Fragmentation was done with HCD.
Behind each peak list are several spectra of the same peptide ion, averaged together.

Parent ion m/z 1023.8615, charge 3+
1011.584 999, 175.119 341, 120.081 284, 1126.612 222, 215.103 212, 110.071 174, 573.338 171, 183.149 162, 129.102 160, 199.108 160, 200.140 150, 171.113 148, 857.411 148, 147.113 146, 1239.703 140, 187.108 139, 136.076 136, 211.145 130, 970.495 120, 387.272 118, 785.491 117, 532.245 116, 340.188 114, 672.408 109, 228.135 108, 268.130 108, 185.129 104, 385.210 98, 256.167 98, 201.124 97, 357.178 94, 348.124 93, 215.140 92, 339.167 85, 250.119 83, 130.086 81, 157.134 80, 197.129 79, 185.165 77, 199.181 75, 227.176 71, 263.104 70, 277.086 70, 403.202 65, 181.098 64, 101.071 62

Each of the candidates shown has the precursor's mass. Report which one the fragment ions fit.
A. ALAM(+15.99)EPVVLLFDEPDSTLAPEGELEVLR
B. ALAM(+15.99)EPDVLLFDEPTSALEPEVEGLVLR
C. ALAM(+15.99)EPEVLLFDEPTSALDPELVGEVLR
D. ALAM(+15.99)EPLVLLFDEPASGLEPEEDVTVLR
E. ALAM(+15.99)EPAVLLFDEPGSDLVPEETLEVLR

C
Matched fragment ions of the b and y series: 6 for A, 8 for B, 14 for C, 6 for D and 6 for E.

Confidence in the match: 99%
Fragment assignments: 175.119 y1; 387.272 y3; 573.338 y5; 672.408 y6; 785.491 y7; 1011.584 y9; 1126.612 y10; 1239.703 y11; 185.129 b2; 256.167 b3; 403.202 b4; 532.245 b5; 857.411 b8; 970.495 b9; 157.134 a2; 171.113 int PT-CO; 181.098 int PT-H2O; 199.108 int PT; 199.181 int LL-CO; 227.176 int LL; 263.104 int FD; 277.086 int M(+15.99)E; 340.188 int PEL; 348.124 int AM(+15.99)E; 357.178 int PTSA; 385.210 int VGEV; 120.081 immonium F